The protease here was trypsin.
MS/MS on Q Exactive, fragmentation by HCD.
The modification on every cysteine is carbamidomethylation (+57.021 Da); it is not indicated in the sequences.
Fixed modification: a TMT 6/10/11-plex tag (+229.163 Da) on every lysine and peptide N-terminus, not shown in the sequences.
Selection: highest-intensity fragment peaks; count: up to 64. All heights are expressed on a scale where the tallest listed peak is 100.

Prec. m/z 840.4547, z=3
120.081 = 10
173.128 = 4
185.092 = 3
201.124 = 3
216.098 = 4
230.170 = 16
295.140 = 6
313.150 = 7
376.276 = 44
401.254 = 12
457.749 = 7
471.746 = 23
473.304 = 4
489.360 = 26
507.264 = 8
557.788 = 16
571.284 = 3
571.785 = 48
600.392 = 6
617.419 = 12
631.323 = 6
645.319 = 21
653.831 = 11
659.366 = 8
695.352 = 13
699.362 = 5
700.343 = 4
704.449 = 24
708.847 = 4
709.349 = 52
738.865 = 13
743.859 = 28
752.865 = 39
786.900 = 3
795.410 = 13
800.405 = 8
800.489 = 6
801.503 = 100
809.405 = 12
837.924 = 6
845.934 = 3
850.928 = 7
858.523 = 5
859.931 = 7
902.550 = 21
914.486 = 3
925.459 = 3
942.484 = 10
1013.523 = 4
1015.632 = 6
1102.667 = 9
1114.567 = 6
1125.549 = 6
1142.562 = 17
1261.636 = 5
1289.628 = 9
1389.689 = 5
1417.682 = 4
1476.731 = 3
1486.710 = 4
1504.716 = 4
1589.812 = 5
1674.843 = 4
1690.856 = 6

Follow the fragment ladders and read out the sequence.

The precursor ion (m/z 840.4547, charge 3+) has a neutral mass of 2518.342 Da.

Beginning at water plus a proton (19.018), read the y ions from the C-terminus:
y1 376.276: +357.258 = K(+229.16)
y2 489.360: +113.084 = L/I
y3 617.419: +128.059 = Q
y4 704.449: +87.030 = S
y5 801.503: +97.054 = P
y6 902.550: +101.047 = T
y7 1015.632: +113.082 = L/I
y8 1102.667: +87.035 = S
Step from the final y ion to the whole peptide (MH+): 1416.68 = unidentified residues

b ions read from the N-terminal end; the starting point is a proton (1.007):
b2 473.304: +472.297 = a gap that could be R + S, after taking off the terminal +229.16
b(n) 659.366: +186.062 = a gap that could be W, or A + D, or E + G
b(n) 942.484: +283.118 = a gap that could be P + W
b(n) 1013.523: +71.039 = A
b(n) 1142.562: +129.039 = E
b(n) 1289.628: +147.066 = F
b(n) 1417.682: +128.054 = Q
b(n) 1504.716: +87.034 = S

So far the sequence reads [gap 472.297][gap 186.062][gap 283.118]AEFQSLTPSQLK, with masses in place of the unread parts. Leu and Ile weigh the same, so both are written L.

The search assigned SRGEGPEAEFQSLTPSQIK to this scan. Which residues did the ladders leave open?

472.297 Da is (+229.16)-SR, whose residues add up to 472.296.
186.062 Da is GE, whose residues add up to 186.064.
283.118 Da is GPE, whose residues add up to 283.117.
Calculated mass 2518.343 Da; observed 2518.342 Da.

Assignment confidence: almost certain
Interpreted peaks:
- 801.503: y5
- 709.349: b11(2+)
- 571.785: b9(2+)
- 376.276: y1
- 752.865: b12(2+)
- 743.859: b12-H2O(2+)
- 489.360: y2
- 704.449: y4
- 471.746: b7(2+)
- 645.319: b10(2+)
- 902.550: y6
- 1142.562: b9
- 230.170: whole tag
- 401.254: y5(2+)
- 617.419: y3
- 809.405: b13(2+)
- 942.484: b7
- 120.081: immonium F
- 1289.628: b10
- 1102.667: y8
- 800.405: b13-H2O(2+)
- 507.264: b8(2+)
- 659.366: b4
- 313.150: int(PSQ)
- 850.928: b14-H2O(2+)
- 859.931: b14(2+)
- 1114.567: a9
- 1015.632: y7
- 295.140: int(PSQ-H2O)
- 600.392: y3-NH3
- 1261.636: a10
- 699.362: b5-NH3
- 1389.689: a11
- 1013.523: b8
- 1417.682: b11
- 473.304: b2
- 1504.716: b12
- 700.343: b11-H2O(2+)
- 173.128: int(SL-CO)
- 216.098: int(QS)
- 1486.710: b12-H2O
- 925.459: b7-NH3
- 1476.731: a12
- 185.092: int(PS)
- 914.486: a7
- 201.124: int(SL)